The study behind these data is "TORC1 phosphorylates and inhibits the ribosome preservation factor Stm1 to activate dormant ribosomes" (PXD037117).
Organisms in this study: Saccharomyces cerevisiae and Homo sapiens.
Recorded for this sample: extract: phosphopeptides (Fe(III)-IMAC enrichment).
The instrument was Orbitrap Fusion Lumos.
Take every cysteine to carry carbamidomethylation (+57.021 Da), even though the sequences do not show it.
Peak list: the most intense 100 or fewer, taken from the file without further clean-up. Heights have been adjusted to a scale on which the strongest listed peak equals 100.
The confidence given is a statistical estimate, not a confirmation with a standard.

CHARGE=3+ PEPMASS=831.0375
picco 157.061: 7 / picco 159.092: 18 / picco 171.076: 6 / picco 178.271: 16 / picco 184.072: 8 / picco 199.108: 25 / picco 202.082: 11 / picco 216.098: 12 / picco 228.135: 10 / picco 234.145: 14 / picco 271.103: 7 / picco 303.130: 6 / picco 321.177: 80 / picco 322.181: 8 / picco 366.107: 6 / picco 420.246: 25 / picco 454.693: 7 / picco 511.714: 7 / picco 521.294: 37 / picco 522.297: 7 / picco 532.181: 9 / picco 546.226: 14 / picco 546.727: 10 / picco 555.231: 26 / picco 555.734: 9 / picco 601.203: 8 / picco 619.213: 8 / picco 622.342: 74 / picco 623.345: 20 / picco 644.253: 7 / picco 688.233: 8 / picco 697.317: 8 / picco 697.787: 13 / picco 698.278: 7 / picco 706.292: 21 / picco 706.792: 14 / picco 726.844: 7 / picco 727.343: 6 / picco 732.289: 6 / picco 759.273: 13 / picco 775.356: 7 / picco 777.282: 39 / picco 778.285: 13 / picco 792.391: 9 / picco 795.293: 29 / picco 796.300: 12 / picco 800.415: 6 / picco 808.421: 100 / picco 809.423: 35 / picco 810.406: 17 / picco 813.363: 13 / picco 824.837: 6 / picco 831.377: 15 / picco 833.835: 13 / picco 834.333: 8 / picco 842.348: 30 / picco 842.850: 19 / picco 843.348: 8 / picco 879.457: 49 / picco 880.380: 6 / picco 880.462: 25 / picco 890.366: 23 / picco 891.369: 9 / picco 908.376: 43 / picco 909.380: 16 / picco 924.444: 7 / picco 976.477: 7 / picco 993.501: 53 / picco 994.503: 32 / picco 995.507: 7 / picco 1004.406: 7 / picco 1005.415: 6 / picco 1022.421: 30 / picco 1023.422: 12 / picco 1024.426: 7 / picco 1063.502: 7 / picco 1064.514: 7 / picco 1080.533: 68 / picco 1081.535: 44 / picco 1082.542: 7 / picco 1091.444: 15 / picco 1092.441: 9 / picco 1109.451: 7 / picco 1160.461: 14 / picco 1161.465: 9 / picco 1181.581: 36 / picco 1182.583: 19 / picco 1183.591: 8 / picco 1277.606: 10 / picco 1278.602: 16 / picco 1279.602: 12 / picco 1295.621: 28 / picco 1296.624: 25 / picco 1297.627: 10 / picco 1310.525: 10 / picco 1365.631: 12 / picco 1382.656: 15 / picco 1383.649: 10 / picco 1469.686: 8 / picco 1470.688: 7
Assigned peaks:
159.092 → imm. W
184.072 → internal-NS-H2O
199.108 → b2
202.082 → internal-NS
216.098 → internal-NT
228.135 → internal-LN
234.145 → y2
303.130 → internal-SNT
321.177 → y3
322.181 → y3 13C
366.107 → b3
420.246 → y4
521.294 → y5
522.297 → y5 13C
532.181 → b5-H2O
619.213 → b6-H2O
622.342 → y6
623.345 → y6 13C
697.317 → b8-H3PO4
777.282 → b8-H2O
778.285 → b8-H2O 13C
795.293 → b8
796.300 → b8 13C
808.421 → y7
809.423 → y7 13C
810.406 → b9-H3PO4
879.457 → y8
880.380 → a9
880.462 → y8 13C
890.366 → b9-H2O
891.369 → b9-H2O 13C
908.376 → b9
909.380 → b9 13C
924.444 → b10-H3PO4
976.477 → y9-NH3
993.501 → y9
994.503 → y9 13C
995.507 → y9 13C2
1004.406 → b10-H2O
1005.415 → b10-H2O 13C
1022.421 → b10
1023.422 → b10 13C
1024.426 → b10 13C2
1063.502 → y21++
1080.533 → y10
1081.535 → y10 13C
1082.542 → y10 13C2
1091.444 → b11-H2O
1092.441 → b11-H2O 13C
1109.451 → b11
1181.581 → y11
1182.583 → y11 13C
1183.591 → y11 13C2
1277.606 → y12-H2O
1278.602 → y12-NH3
1279.602 → y12-NH3 13C
1295.621 → y12
1296.624 → y12 13C
1297.627 → y12 13C2
1310.525 → b13
1365.631 → y13-NH3
1382.656 → y13
1383.649 → y13 13C
1469.686 → y14
1470.688 → y14 13C
Peptide call: TPS[Phospho]PSSSALNSSNTSNAWTTVSSK, 90%
Modifications: phosphorylation on S3 | Intensity explained: 78% | Backbone bonds with an ion: 17 of 23 | Neutral mass: 2490.091 Da | Residues the ladder does not order: T1-P2, P4-A8, S23-K24